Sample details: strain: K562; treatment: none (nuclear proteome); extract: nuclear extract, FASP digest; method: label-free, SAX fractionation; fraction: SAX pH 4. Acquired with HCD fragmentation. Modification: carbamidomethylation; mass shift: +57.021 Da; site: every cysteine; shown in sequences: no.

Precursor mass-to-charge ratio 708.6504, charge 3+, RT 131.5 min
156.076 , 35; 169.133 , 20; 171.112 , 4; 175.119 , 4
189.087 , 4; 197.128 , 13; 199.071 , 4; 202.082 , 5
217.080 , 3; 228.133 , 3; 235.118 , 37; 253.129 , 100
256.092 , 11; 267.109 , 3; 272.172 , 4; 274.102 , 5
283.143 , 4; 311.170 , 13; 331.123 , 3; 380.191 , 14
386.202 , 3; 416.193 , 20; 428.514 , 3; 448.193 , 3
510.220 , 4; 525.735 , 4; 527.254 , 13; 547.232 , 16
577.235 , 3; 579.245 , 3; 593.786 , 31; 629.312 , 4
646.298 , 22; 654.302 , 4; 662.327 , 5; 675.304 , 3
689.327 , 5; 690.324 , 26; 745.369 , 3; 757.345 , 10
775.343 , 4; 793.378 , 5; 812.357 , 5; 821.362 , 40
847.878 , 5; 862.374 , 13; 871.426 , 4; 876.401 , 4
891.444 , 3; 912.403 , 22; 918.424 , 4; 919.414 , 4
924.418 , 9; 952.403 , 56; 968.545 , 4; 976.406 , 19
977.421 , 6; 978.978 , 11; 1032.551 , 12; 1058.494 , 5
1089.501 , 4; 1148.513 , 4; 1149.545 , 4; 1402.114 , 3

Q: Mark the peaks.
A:
* 156.076 = y(1) +H
* 253.129 = y(2) +P
* 416.193 = y(3) +Y
* 547.232 = y(4) +M
* 646.298 = y(5) +V
* 775.343 = y(6) +E
* 862.374 = y(7) +S
* 976.406 = y(8) +N
* 380.191 = b(3) +LEH
* 527.254 = b(4) +F
* 690.324 = b(5) +Y
* 821.362 = b(6) +M
* 952.403 = b(7) +M
* 1148.513 = b(9) +PV
* 675.304 = b(11)++ +NS
* 235.118 = y(2)-H2O
* 662.327 = a(5)
* 169.133 = int. PV-CO
* 189.087 = int. SE-CO
* 197.128 = int. PV
* 199.071 = int. SE-H2O
* 202.082 = int. NS
* 217.080 = int. SE
* 267.109 = int. EH
* 311.170 = int. PVN
* 331.123 = int. NSE
* 448.193 = int. HFY
* 577.235 = int. EHFY

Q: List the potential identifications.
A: LEHFYMMPVNSEVMYPH
Match probability: 99%
Next best: none found

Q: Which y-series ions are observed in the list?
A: y1, y2, y3, y4, y5, y6, y7 and y8.